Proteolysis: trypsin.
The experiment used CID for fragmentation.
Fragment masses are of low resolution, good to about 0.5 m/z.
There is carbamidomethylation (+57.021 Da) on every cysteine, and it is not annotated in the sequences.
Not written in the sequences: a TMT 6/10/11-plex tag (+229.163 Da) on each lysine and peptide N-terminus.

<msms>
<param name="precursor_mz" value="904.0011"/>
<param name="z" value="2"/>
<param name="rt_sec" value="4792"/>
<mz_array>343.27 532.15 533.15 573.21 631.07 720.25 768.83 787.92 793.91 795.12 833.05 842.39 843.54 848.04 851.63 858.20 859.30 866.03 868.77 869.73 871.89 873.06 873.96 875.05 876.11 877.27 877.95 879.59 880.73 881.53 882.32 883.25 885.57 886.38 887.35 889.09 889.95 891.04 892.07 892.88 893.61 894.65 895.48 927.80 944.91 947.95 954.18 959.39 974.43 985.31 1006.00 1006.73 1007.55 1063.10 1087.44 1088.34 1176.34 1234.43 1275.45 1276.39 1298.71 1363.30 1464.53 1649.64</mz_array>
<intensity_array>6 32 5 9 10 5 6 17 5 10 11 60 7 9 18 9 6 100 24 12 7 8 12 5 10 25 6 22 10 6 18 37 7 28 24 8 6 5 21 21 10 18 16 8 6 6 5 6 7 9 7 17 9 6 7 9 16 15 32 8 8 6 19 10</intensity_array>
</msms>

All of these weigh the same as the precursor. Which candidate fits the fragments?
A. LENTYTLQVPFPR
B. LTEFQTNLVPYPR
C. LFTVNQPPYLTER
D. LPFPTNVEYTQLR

B. b and y ions matched: 2 for A, 15 for B, 3 for C and 2 for D.

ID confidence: near certain, 99%
Peak assignments: b(1) (343.27), y(4) (532.15), y(4)+i (533.15), b(3) (573.21), y(5) (631.07), b(4) (720.25), b(5) (848.04), y(7) (858.20), y(7)+i (859.30), precursor-H2O^2 (894.65), y(8) (959.39), y(9) (1087.44), b(8) (1176.34), y(10) (1234.43), b(9) (1275.45), b(9)+i (1276.39), y(12) (1464.53)